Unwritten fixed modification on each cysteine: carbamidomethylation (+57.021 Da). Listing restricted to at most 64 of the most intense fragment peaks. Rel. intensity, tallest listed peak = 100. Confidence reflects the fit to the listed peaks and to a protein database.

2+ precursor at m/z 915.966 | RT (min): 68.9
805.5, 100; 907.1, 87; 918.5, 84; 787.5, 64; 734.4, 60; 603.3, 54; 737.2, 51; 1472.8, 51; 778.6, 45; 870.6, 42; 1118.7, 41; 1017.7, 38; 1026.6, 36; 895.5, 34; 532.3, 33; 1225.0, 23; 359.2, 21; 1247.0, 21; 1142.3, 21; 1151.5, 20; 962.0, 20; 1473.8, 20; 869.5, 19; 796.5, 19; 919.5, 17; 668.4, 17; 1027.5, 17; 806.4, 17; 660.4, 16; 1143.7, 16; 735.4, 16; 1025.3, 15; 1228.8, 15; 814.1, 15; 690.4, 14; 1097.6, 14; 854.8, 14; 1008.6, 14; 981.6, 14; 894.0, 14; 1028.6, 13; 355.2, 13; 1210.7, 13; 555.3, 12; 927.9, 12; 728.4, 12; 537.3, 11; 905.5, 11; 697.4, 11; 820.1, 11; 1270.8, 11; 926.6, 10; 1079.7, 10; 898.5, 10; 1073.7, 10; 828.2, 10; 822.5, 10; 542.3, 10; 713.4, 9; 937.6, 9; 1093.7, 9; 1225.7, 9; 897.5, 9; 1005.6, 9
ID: WATPEQTVIAMASQAAR
Match probability: 99%
Matched intensity: 61%
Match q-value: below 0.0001
Neutral mass: 1829.917 Da
Peak annotations: b3 359.2, y5 532.3, y6 603.3, b6 713.4, y7 734.4, y7 iso1 735.4, y14(2+) 737.2, y15(2+) 787.5, y8 805.5, y8 iso1 806.4, b8-18 895.5, parent-18(2+) 907.1, y9 918.5, y9 iso1 919.5, b9-18 1008.6, y10 1017.7, b9 1026.6, b9 iso1 1027.5, b10-18 1079.7, b10 1097.6, y11 1118.7, b11-18 1210.7, b11 or y12-18 1228.8, y14 1472.8, y14 iso1 1473.8

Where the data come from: In terms of species, the sample is from Cutibacterium granulosum DSM 20700. For digestion, trypsin was used. Precursors were fragmented using CID; instrument: Orbitrap Fusion Lumos. Expect fragment mass errors of up to 0.5 m/z.